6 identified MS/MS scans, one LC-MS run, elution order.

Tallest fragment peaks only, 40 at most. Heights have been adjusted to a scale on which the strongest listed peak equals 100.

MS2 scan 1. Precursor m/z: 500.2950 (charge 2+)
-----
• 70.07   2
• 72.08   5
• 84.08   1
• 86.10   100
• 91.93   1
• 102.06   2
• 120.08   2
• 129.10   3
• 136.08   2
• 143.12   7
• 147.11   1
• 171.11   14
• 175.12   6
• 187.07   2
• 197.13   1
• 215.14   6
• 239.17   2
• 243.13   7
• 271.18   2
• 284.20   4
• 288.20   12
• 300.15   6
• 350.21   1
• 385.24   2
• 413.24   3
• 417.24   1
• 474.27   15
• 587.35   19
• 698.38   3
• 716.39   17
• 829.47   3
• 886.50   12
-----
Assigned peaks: 86.10 is imm. L/I, 102.06 is imm. E, 143.12 is a(2), 171.11 is b(2), 175.12 is y(1), 187.07 is GE internal, 215.14 is LE-28 internal, 243.13 is LE internal, 271.18 is y(2)-17, 284.20 is b(3), 288.20 is y(2), 300.15 is GLE internal, 385.24 is a(4), 413.24 is b(4), 417.24 is y(3), 474.27 is y(4), 587.35 is y(5), 698.38 is y(6)-18, 716.39 is y(6), 829.47 is y(7), 886.50 is y(8)
Putative peptide: LGLELGEIR (almost certain, 99%)

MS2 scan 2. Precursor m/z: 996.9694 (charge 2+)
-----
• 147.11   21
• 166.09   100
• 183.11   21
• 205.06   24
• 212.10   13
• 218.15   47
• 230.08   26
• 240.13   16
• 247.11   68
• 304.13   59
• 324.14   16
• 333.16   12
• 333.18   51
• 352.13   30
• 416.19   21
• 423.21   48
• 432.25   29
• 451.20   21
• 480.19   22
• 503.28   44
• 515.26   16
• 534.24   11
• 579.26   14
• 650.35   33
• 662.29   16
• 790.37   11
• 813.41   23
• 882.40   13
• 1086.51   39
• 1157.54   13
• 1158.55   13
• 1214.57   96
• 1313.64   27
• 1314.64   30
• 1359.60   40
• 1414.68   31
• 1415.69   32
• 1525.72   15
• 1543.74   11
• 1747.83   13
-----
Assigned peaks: 147.11 is y(1), 183.11 is b(2)-64, 205.06 is M(ox)G internal, 218.15 is y(2), 240.13 is b(3)-64, 247.11 is b(2), 304.13 is b(3), 333.16 is GFQ internal, 333.18 is y(3), 352.13 is M(ox)GF internal, 423.21 is a(4), 432.25 is y(4), 451.20 is b(4), 480.19 is M(ox)GFQ internal, 503.28 is y(5), 515.26 is b(5)-64, 579.26 is b(5), 650.35 is y(6), 662.29 is b(6)-18, 813.41 is y(7), 1086.51 is y(10), 1157.54 is y(11), 1158.55 is y(11) isotope, 1214.57 is y(12), 1313.64 is y(13), 1314.64 is y(13) isotope, 1414.68 is y(14), 1415.69 is y(14) isotope, 1525.72 is y(15)-17
Putative peptide: VM(ox)GFQTVGAGSEYFAVDAK (almost certain, 99%)

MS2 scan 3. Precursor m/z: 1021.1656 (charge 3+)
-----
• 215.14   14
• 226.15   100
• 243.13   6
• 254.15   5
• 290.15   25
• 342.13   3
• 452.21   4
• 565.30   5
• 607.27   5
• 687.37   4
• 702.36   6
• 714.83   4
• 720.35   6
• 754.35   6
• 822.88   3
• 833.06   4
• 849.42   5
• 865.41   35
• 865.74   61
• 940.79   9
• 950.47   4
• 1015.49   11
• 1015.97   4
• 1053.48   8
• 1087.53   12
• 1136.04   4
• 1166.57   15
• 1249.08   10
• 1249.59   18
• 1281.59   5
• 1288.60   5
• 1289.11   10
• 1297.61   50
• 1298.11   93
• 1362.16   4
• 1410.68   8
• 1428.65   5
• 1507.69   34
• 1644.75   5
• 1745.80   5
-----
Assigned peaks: 215.14 is a(2), 243.13 is b(2), 290.15 is y(2), 342.13 is PED internal, 452.21 is PPEGA internal, 565.30 is PPEGAI internal, 607.27 is y(5), 720.35 is y(6), 754.35 is y(13)^2+, 822.88 is y(14)^2+, 1015.49 is p-17^3+, 1053.48 is y(9), 1136.04 is y(20)^2+, 1166.57 is y(10), 1249.08 is y(22)^2+, 1249.59 is y(22)^2+ isotope, 1281.59 is y(11), 1288.60 is y(23)-18^2+, 1289.11 is y(23)-17^2+, 1297.61 is y(23)^2+, 1298.11 is y(23)^2+ isotope, 1507.69 is y(13), 1644.75 is y(14), 1745.80 is y(15)
Putative peptide: ELPKPPEGAIHFTHPEDLGFEITTDDR (almost certain, 99%)

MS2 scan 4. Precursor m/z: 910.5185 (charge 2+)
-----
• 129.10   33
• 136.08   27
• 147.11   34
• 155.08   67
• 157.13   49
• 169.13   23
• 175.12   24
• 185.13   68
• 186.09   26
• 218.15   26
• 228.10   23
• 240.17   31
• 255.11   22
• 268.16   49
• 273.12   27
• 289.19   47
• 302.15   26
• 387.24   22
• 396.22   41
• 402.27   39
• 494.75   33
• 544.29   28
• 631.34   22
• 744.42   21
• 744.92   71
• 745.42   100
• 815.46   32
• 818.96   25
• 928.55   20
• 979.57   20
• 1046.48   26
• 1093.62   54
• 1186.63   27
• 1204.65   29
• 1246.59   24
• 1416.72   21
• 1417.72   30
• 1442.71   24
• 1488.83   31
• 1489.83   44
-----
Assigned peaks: 129.10 is y(1)-18, 147.11 is y(1), 157.13 is a(2), 185.13 is b(2), 218.15 is y(2), 268.16 is PGI internal, 289.19 is y(3), 302.15 is FPG internal, 396.22 is PGIQ internal, 402.27 is y(4), 744.92 is y(15)^2+, 745.42 is y(15)^2+ isotope, 979.57 is y(9), 1093.62 is y(11), 1204.65 is y(12)-17, 1488.83 is y(15), 1489.83 is y(15) isotope
Putative peptide: AIFPGIQGGPLMHVIAAK (highly likely, 90%)
Probable co-eluting peptide: ANSMTEEELALVEEVR [z=2] - 175.12 is y(1), 186.09 is b(2), 273.12 is b(3), 631.34 is y(5), 744.42 is y(6), 815.46 is y(7), 928.55 is y(8), 1186.63 is y(10), 1416.72 is y(12)

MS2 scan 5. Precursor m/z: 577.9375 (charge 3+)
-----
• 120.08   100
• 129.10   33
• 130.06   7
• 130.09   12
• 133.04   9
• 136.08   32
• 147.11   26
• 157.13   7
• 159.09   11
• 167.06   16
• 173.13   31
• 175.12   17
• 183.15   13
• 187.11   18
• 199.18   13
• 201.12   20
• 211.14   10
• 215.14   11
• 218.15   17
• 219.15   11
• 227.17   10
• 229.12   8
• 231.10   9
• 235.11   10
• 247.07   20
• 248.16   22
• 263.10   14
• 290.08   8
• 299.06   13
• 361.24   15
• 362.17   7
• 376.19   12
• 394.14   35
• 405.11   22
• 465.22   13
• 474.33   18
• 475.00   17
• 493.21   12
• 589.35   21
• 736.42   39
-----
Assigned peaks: 120.08 is imm. F, 129.10 is y(1)-18, 130.09 is y(1)-17, 133.04 is imm. C(cam), 147.11 is y(1), 199.18 is LL-28 internal, 201.12 is DL-28 internal, 215.14 is LT internal, 227.17 is LL internal, 229.12 is DL internal, 235.11 is DF-28 internal, 247.07 is b(2), 248.16 is y(2), 263.10 is DF internal, 290.08 is C(cam)E internal, 361.24 is y(3), 362.17 is DFV internal, 376.19 is FDL internal, 394.14 is b(3), 405.11 is C(cam)ED internal, 465.22 is a(4), 474.33 is y(4), 493.21 is b(4), 589.35 is y(5), 736.42 is y(6)
Putative peptide: MDFVC(cam)EDVFDLLTK (almost certain, 99%)

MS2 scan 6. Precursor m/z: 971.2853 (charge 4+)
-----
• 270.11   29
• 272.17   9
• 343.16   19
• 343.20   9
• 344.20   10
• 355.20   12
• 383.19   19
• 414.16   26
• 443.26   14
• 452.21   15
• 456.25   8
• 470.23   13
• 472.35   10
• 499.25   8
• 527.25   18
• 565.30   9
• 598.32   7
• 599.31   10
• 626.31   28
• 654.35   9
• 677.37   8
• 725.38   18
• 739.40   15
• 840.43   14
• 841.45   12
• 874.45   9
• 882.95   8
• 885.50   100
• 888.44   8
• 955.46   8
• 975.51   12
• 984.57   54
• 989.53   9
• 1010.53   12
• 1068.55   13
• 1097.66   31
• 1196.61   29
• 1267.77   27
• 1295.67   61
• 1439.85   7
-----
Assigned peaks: 270.11 is PGD internal, 343.16 is b(3), 343.20 is SIAA internal, 383.19 is PGDI internal, 414.16 is PNSD internal, 443.26 is y(8)^2+, 456.25 is b(4), 470.23 is PGDIS internal, 472.35 is y(4), 527.25 is PNSDI internal, 626.31 is PNSDIV internal, 725.38 is b(13)^2+, 882.95 is b(16)^2+, 885.50 is y(8), 955.46 is b(8), 984.57 is y(9), 1010.53 is b(19)^2+, 1068.55 is b(9), 1097.66 is y(10), 1196.61 is b(10), 1267.77 is y(12), 1295.67 is b(11), 1439.85 is y(14)
Putative peptide: VENLYAQHIQVPGDISIAAYFITAGLIVPNSDIVIK (highly likely, 90%)

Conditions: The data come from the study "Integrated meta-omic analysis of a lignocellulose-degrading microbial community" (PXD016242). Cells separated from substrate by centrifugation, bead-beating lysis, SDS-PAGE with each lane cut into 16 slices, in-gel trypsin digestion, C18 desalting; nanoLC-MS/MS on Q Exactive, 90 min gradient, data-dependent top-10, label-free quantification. Enzyme used for proteolysis: trypsin. Fragment spectra were generated by HCD and measured on Q Exactive.